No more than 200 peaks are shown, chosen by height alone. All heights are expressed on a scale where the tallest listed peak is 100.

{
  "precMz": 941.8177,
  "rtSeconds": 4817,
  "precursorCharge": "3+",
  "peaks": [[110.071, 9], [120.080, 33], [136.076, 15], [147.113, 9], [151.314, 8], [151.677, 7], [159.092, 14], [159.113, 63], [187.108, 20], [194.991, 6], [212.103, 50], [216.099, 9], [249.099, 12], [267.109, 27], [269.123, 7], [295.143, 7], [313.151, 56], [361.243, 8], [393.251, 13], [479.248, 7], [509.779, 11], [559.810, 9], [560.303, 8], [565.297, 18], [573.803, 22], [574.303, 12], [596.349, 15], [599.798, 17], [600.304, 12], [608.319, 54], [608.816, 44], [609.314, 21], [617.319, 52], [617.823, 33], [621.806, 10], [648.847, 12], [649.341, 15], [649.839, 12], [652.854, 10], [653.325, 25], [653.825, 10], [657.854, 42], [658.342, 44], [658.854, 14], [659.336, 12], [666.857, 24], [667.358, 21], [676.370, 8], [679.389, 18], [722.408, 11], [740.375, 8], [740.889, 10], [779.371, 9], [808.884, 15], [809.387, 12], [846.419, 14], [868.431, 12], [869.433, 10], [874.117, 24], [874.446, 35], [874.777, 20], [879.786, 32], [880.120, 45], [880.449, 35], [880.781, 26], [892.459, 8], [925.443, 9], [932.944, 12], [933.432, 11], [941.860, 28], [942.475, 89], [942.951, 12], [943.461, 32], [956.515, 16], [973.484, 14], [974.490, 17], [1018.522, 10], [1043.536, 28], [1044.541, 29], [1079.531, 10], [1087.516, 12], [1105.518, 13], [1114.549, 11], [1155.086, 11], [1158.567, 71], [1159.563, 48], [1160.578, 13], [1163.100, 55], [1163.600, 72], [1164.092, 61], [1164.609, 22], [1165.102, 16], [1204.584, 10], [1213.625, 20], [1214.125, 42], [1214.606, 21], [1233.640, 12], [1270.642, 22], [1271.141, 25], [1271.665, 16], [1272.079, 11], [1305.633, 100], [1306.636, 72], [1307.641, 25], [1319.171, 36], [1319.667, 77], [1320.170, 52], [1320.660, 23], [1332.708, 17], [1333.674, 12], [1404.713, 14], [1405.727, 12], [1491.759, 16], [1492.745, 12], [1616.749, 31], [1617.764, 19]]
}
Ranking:
#1 SVPNTPLRPNQQSVFN[Deamidated]SSFSELFVK | 98%
Modified residues: deamidation on N16
Precursor mass error: +2.6 ppm
Share of listed intensity explained: 54%
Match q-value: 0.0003
Protein's organism: Mus musculus
Assigned peaks: 147.113 (y1 +K), 393.251 (y3 +FV), 722.408 (y6 +SEL), 956.515 (y8 +SF), 1043.536 (y9 +S), 1158.567 (y10 +N[Deamidated]), 1305.633 (y11 +F), 653.325 (y11++), 1404.713 (y12 +V), 1491.759 (y13 +S), 1163.100 (y20++), 1213.625 (y21++ +T), 1270.642 (y22++ +N), 1319.171 (y23++ +P), 879.786 (y23+++), 187.108 (b2 +SV), 1332.708 (b12), 666.857 (b12++), 657.854 (b12-H2O++), 658.342 (b12-NH3++), 159.113 (a2), 295.143 (internal-PNT-H2O), 313.151 (internal-PNT), 679.389 (internal-PNTPLR), 120.080 (immonium F), 653.825 (y11++ isotope), 667.358 (b12++ isotope), 880.120 (y23+++ isotope), 880.449 (y23+++ 2nd isotope), 880.781 (y23+++ 3rd isotope), 1044.541 (y9 isotope), 1159.563 (y10 isotope), 1163.600 (y20++ isotope), 1164.092 (y20++ 2nd isotope), 1214.125 (y21++ isotope), 1271.141 (y22++ isotope), 1306.636 (y11 isotope), 1307.641 (y11 2nd isotope), 1319.667 (y23++ isotope), 1320.170 (y23++ 2nd isotope), 1320.660 (y23++ 3rd isotope), 1405.727 (y12 isotope)

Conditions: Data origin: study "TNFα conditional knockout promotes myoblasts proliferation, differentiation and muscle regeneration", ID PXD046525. Organism of origin: Mus musculus. The sample: material: primary myoblasts; genotype: floxed control (Tnf flox); time: 2 days differentiation; extract: cytoplasmic protein fraction. Proteins were digested with trypsin. Instrument = Orbitrap Exploris 480; fragmentation = HCD.